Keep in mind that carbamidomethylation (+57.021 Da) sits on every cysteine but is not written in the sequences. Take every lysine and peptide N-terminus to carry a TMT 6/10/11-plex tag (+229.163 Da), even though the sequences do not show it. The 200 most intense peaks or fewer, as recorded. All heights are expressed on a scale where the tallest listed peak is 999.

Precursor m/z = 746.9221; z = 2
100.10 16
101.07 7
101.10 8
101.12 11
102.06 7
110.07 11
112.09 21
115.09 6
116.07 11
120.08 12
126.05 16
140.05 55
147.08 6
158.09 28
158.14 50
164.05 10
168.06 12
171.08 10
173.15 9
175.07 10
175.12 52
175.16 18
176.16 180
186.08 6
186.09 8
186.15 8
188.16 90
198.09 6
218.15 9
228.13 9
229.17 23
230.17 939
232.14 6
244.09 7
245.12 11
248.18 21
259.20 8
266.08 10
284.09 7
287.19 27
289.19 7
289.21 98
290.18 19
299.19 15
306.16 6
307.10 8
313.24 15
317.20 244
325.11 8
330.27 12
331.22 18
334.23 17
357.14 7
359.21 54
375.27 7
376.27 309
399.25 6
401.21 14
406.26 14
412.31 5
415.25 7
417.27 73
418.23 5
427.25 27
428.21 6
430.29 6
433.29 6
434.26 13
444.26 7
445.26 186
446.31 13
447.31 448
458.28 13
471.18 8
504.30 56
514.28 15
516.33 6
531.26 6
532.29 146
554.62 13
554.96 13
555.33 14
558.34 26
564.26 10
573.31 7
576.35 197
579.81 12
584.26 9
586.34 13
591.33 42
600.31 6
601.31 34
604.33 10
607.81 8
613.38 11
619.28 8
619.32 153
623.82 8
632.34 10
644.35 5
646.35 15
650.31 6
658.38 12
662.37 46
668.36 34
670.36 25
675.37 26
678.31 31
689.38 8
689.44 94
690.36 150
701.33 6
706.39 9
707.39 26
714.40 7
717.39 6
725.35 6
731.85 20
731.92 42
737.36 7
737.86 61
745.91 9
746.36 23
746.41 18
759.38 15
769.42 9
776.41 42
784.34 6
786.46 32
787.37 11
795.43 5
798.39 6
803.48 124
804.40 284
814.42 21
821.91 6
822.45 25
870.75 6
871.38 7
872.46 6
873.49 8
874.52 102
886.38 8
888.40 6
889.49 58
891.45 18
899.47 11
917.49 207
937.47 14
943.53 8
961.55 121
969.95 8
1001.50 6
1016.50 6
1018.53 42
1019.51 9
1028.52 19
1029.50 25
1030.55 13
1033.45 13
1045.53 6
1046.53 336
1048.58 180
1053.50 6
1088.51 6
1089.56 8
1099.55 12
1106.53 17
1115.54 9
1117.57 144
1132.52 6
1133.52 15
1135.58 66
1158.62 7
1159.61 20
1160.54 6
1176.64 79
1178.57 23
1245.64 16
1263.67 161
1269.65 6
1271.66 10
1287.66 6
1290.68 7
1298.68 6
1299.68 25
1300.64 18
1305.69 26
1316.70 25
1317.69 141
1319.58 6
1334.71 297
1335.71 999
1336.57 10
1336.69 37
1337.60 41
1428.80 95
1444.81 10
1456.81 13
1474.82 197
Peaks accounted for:
y_1: 376.27
y_2: 447.31
y_3: 576.35
y_4: 689.44
y_5: 803.48
y_6: 874.52
y_7: 961.55
y_8: 1048.58
y_9: 1176.64
b_1: 317.20
b_2: 445.26
b_3: 532.29
b_4: 619.32
b_5: 690.36
b_6: 804.40
b_7: 917.49
b_8: 1046.53
b_9: 1117.57
y_2-NH3: 430.29
y_3-H2O: 558.34
y_5-NH3: 786.46
y_9-H2O: 1158.62
y_9-NH3: 1159.61
y_9-H2O 2+: 579.81
b_2-H2O: 427.25
b_3-H2O: 514.28
b_4-H2O: 601.31
b_6-NH3: 787.37
b_7-H2O: 899.47
b_8-H2O: 1028.52
b_8-NH3: 1029.50
b_9-H2O: 1099.55
a_1: 289.21
a_2: 417.27
a_3: 504.30
a_4: 591.33
a_5: 662.37
a_6: 776.41
a_7: 889.49
a_8: 1018.53
int SS-CO: 147.08
int AN-CO: 158.09
int SS: 175.07
int AN: 186.09
int NL: 228.13
int ANLE: 428.21
Imm-Q: 101.07
Imm-E: 102.06
cleaved tag: 230.17
Proposed sequence: SQSSANLEAK 99%
Formula: C57[13C]8H111N15[15N]2O22 | Backbone bonds with an ion: 9 of 9 | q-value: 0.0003 | Species: Nematostella vectensis | Measured neutral mass: 1491.830 Da

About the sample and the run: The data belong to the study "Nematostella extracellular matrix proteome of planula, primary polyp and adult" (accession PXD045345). The sample originates from Nematostella vectensis. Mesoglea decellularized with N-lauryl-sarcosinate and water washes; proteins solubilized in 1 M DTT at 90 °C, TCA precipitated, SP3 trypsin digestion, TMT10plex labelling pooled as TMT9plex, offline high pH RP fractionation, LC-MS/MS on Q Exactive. Protein cleavage by trypsin. MS used: Q Exactive.